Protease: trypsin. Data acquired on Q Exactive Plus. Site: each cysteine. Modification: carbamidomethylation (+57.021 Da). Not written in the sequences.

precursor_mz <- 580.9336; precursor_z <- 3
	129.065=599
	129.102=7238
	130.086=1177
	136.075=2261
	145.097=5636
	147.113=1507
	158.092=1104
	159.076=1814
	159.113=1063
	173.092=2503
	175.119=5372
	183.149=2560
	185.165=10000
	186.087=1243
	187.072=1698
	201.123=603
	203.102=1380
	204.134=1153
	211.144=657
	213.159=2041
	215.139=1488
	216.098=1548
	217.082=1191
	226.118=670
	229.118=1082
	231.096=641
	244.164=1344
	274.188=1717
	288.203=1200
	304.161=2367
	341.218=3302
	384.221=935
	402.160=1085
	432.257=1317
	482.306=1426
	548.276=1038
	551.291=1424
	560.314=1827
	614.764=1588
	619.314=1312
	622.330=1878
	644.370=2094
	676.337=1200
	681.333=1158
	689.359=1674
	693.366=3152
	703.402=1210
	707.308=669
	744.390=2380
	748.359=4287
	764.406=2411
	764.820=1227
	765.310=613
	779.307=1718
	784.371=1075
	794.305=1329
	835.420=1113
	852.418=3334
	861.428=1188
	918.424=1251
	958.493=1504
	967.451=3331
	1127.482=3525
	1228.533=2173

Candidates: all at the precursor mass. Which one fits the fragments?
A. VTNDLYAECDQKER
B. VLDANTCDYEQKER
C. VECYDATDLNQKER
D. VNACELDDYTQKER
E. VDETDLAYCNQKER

(B)

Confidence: 0.99
Assignments: 185.165 = a(2), 175.119 = y(1), 1127.482 = y(8), 852.418 = y(6), 967.451 = y(7), 304.161 = y(2), 136.075 = imm(Y), 1228.533 = y(9), 213.159 = b(2), 560.314 = y(4), 689.359 = y(5), 614.764 = y(9) 2+, 432.257 = y(3), 764.820 = y(12) 2+, 158.092 = y(1)-NH3, 402.160 = internal DANT, 707.308 = y(11) 2+